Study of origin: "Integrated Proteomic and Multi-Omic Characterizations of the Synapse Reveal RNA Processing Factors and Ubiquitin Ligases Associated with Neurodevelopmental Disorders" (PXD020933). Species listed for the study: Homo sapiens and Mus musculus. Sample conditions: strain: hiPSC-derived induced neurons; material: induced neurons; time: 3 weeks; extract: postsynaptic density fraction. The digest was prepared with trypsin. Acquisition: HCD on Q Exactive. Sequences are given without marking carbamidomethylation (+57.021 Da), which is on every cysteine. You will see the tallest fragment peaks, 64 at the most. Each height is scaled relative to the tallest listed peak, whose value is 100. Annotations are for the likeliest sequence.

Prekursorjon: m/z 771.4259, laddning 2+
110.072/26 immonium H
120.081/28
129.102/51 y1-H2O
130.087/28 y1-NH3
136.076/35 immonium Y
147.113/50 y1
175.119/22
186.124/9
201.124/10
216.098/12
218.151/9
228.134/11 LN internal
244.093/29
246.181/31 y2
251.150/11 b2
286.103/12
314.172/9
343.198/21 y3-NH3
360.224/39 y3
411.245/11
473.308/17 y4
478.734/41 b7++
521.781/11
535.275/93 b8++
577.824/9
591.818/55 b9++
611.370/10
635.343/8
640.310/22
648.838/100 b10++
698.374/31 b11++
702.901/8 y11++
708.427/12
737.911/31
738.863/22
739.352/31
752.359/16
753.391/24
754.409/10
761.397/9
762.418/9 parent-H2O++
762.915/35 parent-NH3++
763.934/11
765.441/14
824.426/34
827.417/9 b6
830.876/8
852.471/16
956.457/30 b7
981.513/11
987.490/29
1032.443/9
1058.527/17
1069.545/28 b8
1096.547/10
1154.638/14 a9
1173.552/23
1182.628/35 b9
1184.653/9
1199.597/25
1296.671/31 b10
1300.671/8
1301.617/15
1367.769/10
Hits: {"HLREYQELLNVK": "very strong"}
Observed mass: 1540.837 Da